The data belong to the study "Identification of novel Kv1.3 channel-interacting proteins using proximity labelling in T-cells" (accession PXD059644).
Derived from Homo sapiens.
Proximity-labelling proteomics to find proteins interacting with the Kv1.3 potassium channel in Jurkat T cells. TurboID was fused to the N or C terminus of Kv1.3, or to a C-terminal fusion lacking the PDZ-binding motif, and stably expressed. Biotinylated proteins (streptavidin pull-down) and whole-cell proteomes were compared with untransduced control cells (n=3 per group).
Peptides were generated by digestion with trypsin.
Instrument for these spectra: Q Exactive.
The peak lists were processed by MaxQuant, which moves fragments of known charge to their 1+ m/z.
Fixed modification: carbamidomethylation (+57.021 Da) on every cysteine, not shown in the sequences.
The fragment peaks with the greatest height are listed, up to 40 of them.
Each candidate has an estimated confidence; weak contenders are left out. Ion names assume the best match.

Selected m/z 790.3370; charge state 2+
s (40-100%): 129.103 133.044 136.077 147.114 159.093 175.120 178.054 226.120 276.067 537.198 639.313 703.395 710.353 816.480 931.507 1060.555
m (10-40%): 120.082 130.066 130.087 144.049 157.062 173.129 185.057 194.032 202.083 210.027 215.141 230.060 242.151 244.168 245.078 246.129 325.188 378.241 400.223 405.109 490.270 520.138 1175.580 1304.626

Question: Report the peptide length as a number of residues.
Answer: The peptide is 13 residues long.

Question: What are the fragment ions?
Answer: 490.270 (y4), 703.395 (y6 +GR), 816.480 (y7 +I), 931.507 (y8 +D), 1060.555 (y9 +E), 1175.580 (y10 +D), 1304.626 (y11 +E), 276.067 (b2 +CD), 405.109 (b3 +E), 520.138 (b4 +D), 537.198 (b9-NH3^2+), 133.044 (a1), 325.188 (internal-PQV), 120.082 (F immonium)

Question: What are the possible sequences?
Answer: CDEDEDIGRPQVF [0.99]

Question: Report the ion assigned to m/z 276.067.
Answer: m/z 276.067 is b2: the first 2 residues (CD), charge 1+.

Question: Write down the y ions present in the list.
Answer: y4, y6, y7, y8, y9, y10 and y11.

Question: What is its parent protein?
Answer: Cation-independent mannose-6-phosphate receptor (IGF2R, P11717), residues 1957 to 1969.

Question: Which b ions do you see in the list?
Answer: b2, b3 and b4.